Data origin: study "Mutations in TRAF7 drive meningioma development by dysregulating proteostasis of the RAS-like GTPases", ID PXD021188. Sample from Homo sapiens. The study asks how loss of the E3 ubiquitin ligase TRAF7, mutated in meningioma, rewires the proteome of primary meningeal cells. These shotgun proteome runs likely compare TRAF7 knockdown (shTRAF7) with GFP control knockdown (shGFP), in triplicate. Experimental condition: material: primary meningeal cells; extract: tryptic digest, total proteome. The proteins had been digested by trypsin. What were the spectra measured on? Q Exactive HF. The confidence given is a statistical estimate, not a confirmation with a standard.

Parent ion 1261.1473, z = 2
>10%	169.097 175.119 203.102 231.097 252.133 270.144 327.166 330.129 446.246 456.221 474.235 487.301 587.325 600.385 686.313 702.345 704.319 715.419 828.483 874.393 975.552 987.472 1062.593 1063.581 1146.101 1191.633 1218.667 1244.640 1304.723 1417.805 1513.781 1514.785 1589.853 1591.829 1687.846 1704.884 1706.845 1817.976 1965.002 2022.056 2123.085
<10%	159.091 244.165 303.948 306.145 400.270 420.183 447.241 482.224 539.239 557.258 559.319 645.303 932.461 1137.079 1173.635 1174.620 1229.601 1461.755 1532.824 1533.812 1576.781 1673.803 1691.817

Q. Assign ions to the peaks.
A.
| m/z | ion |
|---|---|
| 169.097 | int. PA |
| 203.102 | a(2) |
| 231.097 | b(2) |
| 244.165 | y(2) |
| 252.133 | int. PAT-H2O |
| 270.144 | int. PAT |
| 306.145 | int. TGF |
| 327.166 | int. PATG |
| 400.270 | y(3) |
| 474.235 | int. PATGF |
| 482.224 | b(5)-H2O |
| 487.301 | y(4) |
| 539.239 | b(6)-H2O |
| 557.258 | b(6) |
| 600.385 | y(5) |
| 686.313 | b(7)-H2O |
| 704.319 | b(7) |
| 715.419 | y(6) |
| 828.483 | y(7) |
| 975.552 | y(8) |
| 1062.593 | y(9) |
| 1137.079 | y(21)-H2O++ |
| 1146.101 | y(21)++ |
| 1173.635 | y(10)-H2O |
| 1174.620 | y(10)-NH3 |
| 1191.633 | y(10) |
| 1304.723 | y(11) |
| 1417.805 | y(12) |
| 1532.824 | y(13) |
| 1589.853 | y(14) |
| 1687.846 | y(15)-NH3 |
| 1704.884 | y(15) |
| 1817.976 | y(16) |
| 1965.002 | y(17) |
| 2022.056 | y(18) |
| 2123.085 | y(19) |

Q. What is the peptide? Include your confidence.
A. TEPATGFIDGDLIESFLDISRPK (firm)